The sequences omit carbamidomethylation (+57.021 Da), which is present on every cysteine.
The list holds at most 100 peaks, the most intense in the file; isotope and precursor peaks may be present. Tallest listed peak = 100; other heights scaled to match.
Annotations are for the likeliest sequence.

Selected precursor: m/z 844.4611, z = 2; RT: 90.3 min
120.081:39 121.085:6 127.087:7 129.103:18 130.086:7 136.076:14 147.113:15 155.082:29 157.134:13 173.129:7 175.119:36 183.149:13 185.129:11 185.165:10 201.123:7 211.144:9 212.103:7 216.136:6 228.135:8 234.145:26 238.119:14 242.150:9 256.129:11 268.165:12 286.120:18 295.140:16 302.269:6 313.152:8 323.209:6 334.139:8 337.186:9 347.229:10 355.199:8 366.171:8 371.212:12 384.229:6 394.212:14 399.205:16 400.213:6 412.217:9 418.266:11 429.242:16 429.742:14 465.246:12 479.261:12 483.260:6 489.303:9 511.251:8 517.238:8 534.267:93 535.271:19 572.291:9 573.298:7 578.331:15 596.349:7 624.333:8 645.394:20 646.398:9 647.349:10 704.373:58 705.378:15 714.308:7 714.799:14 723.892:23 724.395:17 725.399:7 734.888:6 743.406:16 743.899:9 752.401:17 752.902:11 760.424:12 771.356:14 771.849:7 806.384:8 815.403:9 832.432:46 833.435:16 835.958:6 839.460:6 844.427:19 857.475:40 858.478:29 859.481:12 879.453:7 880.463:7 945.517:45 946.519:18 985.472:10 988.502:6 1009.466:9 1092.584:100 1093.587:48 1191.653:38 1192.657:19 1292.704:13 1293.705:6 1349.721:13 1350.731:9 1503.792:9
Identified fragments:
120.081 → immonium F
121.085 → immonium F iso1
127.087 → internal-GP-CO
155.082 → internal-GP
157.134 → a2
173.129 → internal-TV-CO
175.119 → y1
183.149 → internal-LP-CO
185.129 → b2
201.123 → internal-TV
211.144 → internal-LP
212.103 → internal-GPG
238.119 → internal-PGT-H2O
242.150 → b3
256.129 → internal-PGT
268.165 → internal-GLP
313.152 → internal-GPGT
355.199 → internal-PGTV
479.261 → b6-H2O
517.238 → y4-NH3
534.267 → y4
535.271 → y4 iso1
578.331 → b7-H2O
647.349 → y5
704.373 → y6
705.378 → y6 iso1
723.892 → y13²⁺
724.395 → y13²⁺ iso1
743.406 → b8
752.401 → y14²⁺
752.902 → y14²⁺ iso1
815.403 → y7-NH3
832.432 → y7
833.435 → y7 iso1
945.517 → y8
946.519 → y8 iso1
1092.584 → y9
1093.587 → y9 iso1
1191.653 → y10
1192.657 → y10 iso1
1292.704 → y11
1293.705 → y11 iso1
1349.721 → y12
1350.731 → y12 iso1
1503.792 → y14
Peptide call: LAGPGTVFLQGLPFDR (0.99)
PTMs: none | Elemental formula: C79H122N20O21 | Theoretical neutral mass: 1686.9093 Da | Precursor error: -1.0 ppm | Explained intensity: 61% | Backbone bonds with an ion: 12 of 15 | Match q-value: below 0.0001 | Observed mass: 1686.908 Da | Order not shown by the fragments: L1-A2, P13-D15

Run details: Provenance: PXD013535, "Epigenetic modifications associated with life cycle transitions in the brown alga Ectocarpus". The material is from Ectocarpus siliculosus. Recorded for this sample: strain: Ec32; material: histones from isolated nuclei; extract: acid-extracted histones, SDS-PAGE gel band, protease digest. Proteins were cut into peptides with trypsin. Fragmentation by HCD; spectra measured on Q Exactive HF-X.